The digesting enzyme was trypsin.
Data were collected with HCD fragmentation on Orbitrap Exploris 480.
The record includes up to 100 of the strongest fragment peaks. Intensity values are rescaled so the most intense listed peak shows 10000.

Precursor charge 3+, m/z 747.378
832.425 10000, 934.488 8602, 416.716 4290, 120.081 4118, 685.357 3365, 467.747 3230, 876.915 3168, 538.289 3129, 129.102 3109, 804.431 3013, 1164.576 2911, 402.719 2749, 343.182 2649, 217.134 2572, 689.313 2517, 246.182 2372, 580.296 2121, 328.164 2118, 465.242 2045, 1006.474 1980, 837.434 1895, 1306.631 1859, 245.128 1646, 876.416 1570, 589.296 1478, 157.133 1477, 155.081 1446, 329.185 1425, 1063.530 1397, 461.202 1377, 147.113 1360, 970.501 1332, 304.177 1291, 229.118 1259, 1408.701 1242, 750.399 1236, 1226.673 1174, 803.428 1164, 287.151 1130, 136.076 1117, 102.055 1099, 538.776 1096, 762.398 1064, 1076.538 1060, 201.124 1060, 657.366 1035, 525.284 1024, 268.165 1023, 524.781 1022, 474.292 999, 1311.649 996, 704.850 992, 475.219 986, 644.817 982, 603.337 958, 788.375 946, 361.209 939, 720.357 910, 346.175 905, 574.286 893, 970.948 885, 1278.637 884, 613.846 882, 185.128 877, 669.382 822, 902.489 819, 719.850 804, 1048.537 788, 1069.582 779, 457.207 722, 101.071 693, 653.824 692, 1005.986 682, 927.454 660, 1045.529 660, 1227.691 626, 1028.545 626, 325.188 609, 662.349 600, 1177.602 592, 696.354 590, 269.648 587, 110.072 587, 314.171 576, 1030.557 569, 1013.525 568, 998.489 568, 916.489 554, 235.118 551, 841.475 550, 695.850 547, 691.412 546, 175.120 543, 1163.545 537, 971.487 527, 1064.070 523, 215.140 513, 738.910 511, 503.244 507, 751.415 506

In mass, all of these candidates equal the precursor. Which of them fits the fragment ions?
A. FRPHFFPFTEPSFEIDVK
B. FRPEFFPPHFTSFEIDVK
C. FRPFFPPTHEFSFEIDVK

FRPHFFPFTEPSFEIDVK, candidate A. Matching the b and y ions to the spectrum gives 28 for A, 8 for B and 8 for C.

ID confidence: 0.99
Matched peaks:
| m/z | ion |
|---|---|
| 102.055 | E immonium |
| 110.072 | H immonium |
| 120.081 | F immonium |
| 129.102 | y1-H2O+ |
| 147.113 | y1+ |
| 201.124 | internal ID-CO |
| 217.134 | internal FP-CO |
| 229.118 | internal ID |
| 235.118 | internal PH |
| 245.128 | internal FP |
| 246.182 | y2+ |
| 269.648 | b4++ |
| 287.151 | b2-NH3+ |
| 304.177 | b2+ |
| 328.164 | internal PFT-H2O |
| 343.182 | b5++ |
| 346.175 | internal PFT |
| 361.209 | y3+ |
| 416.716 | b6++ |
| 461.202 | internal EPSF |
| 465.242 | b7++ |
| 467.747 | y8++ |
| 474.292 | y4+ |
| 475.219 | internal PFTE |
| 538.289 | b4+ |
| 538.776 | b8++ |
| 574.286 | internal PSFEI |
| 580.296 | b9-H2O++ |
| 589.296 | b9++ |
| 603.337 | y5+ |
| 644.817 | b10-H2O++ |
| 653.824 | b10++ |
| 657.366 | a5+ |
| 685.357 | b5+ |
| 689.313 | internal PSFEID |
| 695.850 | y12-H2O++ |
| 696.354 | y12-H2O++ 13C |
| 704.850 | y12++ |
| 750.399 | y6+ |
| 804.431 | a6+ |
| 832.425 | b6+ |
| 837.434 | y7+ |
| 934.488 | y8+ |
| 1045.529 | y9-H2O+ |
| 1063.530 | y9+ |
| 1076.538 | b8+ |
| 1164.576 | y10+ |
| 1177.602 | b9+ |
| 1278.637 | a10+ |
| 1306.631 | b10+ |
| 1311.649 | y11+ |
| 1408.701 | y12+ |